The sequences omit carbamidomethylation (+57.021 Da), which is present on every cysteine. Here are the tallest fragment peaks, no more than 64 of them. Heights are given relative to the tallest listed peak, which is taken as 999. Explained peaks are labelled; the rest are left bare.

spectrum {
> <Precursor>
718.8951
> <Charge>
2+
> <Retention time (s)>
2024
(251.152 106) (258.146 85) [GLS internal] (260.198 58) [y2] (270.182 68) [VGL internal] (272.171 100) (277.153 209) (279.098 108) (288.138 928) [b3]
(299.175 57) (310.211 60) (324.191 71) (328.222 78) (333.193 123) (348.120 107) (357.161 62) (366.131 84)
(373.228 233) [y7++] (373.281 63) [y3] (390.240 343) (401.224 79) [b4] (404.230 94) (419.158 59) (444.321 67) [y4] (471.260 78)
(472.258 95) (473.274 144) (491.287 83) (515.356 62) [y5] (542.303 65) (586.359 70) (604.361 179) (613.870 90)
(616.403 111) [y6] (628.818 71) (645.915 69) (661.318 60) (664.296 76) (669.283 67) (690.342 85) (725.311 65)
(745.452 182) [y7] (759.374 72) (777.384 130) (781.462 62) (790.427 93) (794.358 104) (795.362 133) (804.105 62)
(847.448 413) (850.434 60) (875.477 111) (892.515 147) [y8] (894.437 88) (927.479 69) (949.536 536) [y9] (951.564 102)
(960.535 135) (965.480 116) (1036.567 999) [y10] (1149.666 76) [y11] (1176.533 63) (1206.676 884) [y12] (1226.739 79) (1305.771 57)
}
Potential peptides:
- MVGLSGFETAALIK, firm
Modifications: none; Elemental formula: C65H109N15O19S; Precursor error: +0.8 ppm; Backbone bonds with an ion: 11 of 13; From protein: histidine kinase (asgD, Q1CWW4); Position in protein: 105-118; Neutral mass: 1435.776 Da; Order taken from the database: M1-V2, I13-K14
Likely interfering peptide: YDSAPATDGSGTALGWTVAWK, 3+, precursor 718.68. Ions: 279.10 is b2; 333.19 is y2; 366.13 is b3; 404.23 is y3; 790.43 is y6; 847.45 is y7; 960.54 is y8

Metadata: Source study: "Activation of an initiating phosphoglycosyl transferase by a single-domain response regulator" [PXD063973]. Sample species: Myxococcus xanthus DK 1622. Recorded for this sample: strain: DK1622 background; material: cells. Digestion enzyme: trypsin. Instrument: Orbitrap Exploris 480 (fragmentation by HCD).